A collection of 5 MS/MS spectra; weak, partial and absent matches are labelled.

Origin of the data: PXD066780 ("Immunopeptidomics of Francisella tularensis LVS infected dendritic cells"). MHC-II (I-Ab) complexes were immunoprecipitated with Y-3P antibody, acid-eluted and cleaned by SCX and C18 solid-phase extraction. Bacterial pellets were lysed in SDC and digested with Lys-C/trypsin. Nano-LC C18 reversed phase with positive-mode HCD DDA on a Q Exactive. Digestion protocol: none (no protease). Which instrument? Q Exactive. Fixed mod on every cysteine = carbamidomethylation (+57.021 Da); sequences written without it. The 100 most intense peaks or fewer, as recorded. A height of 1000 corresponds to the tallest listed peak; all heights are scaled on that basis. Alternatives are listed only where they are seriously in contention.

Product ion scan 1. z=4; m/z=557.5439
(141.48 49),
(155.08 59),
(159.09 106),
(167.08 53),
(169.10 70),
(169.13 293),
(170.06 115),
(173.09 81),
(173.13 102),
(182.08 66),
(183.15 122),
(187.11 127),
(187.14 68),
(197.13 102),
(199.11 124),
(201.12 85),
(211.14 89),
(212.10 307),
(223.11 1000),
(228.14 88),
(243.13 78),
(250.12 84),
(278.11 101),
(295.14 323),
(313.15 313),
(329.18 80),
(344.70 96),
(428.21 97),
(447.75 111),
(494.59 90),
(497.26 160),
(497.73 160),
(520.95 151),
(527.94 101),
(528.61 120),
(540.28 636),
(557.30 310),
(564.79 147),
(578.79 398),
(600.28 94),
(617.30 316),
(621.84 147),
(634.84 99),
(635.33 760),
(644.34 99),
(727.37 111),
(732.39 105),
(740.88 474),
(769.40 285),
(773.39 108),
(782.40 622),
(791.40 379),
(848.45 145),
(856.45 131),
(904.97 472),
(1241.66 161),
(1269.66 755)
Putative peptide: KVIEDRDHYIPNTLNPVFG 90%
From protein: Myoferlin (Myof, Q69ZN7)
Residues: 1572-1590
Explained peaks:
223.11 → y2
856.45 → b7
497.26 → b8++
578.79 → b9++
1269.66 → b10
635.33 → b10++
740.88 → b12++
791.40 → b13++
527.94 → b13+++
904.97 → b15++
211.14 → b2-NH3
782.40 → b13-H2O++
1241.66 → a10
169.13 → internal-PV-CO
197.13 → internal-PV
212.10 → internal-PN
228.14 → internal-LN
243.13 → internal-IE
295.14 → internal-PNT-H2O
313.15 → internal-PNT
329.18 → internal-NTL
540.28 → internal-PNTLN

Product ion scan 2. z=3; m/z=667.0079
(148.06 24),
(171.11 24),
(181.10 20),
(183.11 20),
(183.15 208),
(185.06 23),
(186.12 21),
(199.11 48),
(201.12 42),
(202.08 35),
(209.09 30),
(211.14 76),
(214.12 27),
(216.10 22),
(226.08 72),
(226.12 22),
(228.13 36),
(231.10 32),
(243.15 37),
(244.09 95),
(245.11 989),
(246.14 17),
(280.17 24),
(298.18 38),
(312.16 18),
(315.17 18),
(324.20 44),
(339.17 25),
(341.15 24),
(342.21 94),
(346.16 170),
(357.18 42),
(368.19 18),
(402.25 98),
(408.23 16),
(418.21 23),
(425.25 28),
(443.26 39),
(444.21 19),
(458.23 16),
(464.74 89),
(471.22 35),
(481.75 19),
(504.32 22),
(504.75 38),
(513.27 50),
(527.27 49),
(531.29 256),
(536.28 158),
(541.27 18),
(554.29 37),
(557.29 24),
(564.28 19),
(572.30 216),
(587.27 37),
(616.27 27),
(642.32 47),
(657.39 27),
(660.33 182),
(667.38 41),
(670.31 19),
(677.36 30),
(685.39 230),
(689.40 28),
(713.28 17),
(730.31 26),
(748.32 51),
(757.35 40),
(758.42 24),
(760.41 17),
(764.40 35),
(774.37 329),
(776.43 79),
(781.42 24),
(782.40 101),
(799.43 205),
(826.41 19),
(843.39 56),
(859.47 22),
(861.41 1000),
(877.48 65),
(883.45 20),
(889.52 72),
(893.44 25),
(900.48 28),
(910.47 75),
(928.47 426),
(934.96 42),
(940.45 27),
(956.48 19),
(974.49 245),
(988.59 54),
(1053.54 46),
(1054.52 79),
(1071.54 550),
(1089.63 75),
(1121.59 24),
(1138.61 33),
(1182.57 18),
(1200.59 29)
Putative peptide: KNVTELNEPLSNEERNL 99%
From protein: 14-3-3 protein gamma (Ywhag, P61982)
Residues: 28-44
Explained peaks:
246.14 → y2
402.25 → y3
531.29 → y4
660.33 → y5
774.37 → y6
861.41 → y7
974.49 → y8
1071.54 → y9
536.28 → y9++
1200.59 → y10
243.15 → b2
342.21 → b3
443.26 → b4
572.30 → b5
685.39 → b6
799.43 → b7
928.47 → b8
464.74 → b8++
513.27 → b9++
1138.61 → b10
228.13 → y2-H2O
642.32 → y5-H2O
757.35 → y6-NH3
843.39 → y7-H2O
956.48 → y8-H2O
1053.54 → y9-H2O
1054.52 → y9-NH3
527.27 → y9-H2O++
1182.57 → y10-H2O
226.12 → b2-NH3
324.20 → b3-H2O
425.25 → b4-H2O
554.29 → b5-H2O
781.42 → b7-H2O
782.40 → b7-NH3
910.47 → b8-H2O
504.75 → b9-NH3++
1121.59 → b10-NH3
657.39 → a6
900.48 → a8
183.11 → internal-VT-H2O
183.15 → internal-PL-CO
186.12 → internal-NV-CO
201.12 → internal-VT
202.08 → internal-SN
211.14 → internal-PL
214.12 → internal-NV
216.10 → internal-NE-CO
226.08 → internal-NE-H2O
231.10 → internal-TE
244.09 → internal-NE
280.17 → internal-PLS-H2O
298.18 → internal-PLS
315.17 → internal-NVT
339.17 → internal-ELN-H2O
341.15 → internal-NEP
357.18 → internal-ELN
444.21 → internal-NVTE
458.23 → internal-TELN
541.27 → internal-PLSNE

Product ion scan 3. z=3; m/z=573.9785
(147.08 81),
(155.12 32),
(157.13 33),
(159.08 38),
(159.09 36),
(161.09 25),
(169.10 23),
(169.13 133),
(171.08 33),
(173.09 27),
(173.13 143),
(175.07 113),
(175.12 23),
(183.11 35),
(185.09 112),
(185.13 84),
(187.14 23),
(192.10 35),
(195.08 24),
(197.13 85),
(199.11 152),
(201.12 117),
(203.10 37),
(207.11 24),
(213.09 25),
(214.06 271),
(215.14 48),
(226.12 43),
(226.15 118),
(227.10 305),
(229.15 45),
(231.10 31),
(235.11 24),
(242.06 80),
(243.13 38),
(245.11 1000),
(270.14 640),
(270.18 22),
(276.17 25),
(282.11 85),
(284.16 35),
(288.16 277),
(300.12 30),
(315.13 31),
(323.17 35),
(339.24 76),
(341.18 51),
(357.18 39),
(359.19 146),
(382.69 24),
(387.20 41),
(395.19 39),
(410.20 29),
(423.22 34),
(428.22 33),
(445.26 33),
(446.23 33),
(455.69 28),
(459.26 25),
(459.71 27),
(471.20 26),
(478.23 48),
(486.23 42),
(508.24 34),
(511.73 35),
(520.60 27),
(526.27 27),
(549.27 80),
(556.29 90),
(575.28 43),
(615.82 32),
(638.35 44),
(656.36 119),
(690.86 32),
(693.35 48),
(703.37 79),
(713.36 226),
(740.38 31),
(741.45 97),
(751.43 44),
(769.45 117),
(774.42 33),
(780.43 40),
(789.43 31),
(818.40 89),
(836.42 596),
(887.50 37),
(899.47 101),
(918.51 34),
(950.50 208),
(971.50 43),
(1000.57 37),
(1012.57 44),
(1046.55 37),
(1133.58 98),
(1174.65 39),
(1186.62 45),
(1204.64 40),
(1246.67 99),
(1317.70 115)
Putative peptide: TAPSLPSPEALPLTATPG 90%
From protein: Peroxisome proliferator-activated receptor gamma coactivator 1-beta (Ppargc1b, Q8VHJ7)
Residues: 624-641
Explained peaks:
446.23 → y5
656.36 → y7
769.45 → y8
173.09 → b2
270.14 → b3
357.18 → b4
428.22 → y5-H2O
638.35 → y7-H2O
751.43 → y8-H2O
1046.55 → b11-H2O

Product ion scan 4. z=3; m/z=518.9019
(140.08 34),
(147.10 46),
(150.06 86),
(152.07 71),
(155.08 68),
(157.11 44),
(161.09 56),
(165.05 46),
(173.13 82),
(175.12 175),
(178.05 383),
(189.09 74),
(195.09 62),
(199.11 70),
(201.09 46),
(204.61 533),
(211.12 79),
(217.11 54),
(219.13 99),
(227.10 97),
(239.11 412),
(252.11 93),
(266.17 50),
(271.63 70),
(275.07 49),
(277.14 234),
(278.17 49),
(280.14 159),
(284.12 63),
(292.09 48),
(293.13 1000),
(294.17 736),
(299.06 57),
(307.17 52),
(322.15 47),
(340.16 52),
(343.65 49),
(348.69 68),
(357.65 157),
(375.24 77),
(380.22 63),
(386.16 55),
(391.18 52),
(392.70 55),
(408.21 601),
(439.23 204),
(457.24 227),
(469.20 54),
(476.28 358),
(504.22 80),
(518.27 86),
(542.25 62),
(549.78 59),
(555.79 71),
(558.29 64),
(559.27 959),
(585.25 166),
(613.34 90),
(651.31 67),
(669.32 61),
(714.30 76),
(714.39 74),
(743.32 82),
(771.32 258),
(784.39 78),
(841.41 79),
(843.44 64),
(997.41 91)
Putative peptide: NCPVENGAPGVSQEP 60%; else something else 40%
Explained peaks:
559.27 → y5
784.39 → y8
841.41 → y9
714.30 → b6
771.32 → b7
227.10 → y2-H2O
542.25 → y5-NH3
743.32 → a7

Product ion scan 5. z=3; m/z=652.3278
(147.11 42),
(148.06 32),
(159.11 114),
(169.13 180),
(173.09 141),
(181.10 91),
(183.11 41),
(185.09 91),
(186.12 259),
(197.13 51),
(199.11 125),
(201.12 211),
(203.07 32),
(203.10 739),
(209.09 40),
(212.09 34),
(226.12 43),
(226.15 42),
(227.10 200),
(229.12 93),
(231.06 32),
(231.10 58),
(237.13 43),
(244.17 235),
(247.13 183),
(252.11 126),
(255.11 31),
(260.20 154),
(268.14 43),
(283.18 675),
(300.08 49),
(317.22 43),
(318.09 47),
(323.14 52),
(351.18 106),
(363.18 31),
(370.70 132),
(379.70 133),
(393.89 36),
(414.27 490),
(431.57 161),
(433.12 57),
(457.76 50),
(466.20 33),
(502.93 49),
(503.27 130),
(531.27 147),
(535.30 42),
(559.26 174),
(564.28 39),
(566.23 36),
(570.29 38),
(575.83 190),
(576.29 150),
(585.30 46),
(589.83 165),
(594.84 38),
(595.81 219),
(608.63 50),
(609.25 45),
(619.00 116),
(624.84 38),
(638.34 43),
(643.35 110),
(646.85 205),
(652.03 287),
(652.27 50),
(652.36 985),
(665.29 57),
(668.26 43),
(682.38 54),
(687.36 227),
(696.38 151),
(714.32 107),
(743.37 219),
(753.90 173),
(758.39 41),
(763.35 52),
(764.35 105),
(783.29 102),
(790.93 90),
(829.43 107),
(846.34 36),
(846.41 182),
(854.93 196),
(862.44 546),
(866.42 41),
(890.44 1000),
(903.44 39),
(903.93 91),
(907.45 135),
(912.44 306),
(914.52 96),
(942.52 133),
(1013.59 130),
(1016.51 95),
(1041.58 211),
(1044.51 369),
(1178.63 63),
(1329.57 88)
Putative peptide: [Gln->pyro-Glu]-QRAGYKAAIVHNVDSDDL 99%
From protein: E3 ubiquitin-protein ligase RNF13 (Rnf13, O54965)
Residues: 112-129
Explained peaks:
247.13 → y2
268.14 → b2
559.26 → b5
687.36 → b6
758.39 → b7
379.70 → b7++
829.43 → b8
942.52 → b9
1041.58 → b10
589.83 → b11++
646.85 → b12++
696.38 → b13++
753.90 → b14++
854.93 → b16++
912.44 → b17++
229.12 → y2-H2O
370.70 → b7-H2O++
638.34 → b12-NH3++
846.41 → b16-NH3++
903.44 → b17-H2O++
903.93 → b17-NH3++
531.27 → a5
914.52 → a9
1013.59 → a10
300.08 → internal-DSD-H2O
318.09 → internal-DSD
351.18 → internal-VHN
433.12 → internal-DSDD
466.20 → internal-HNVD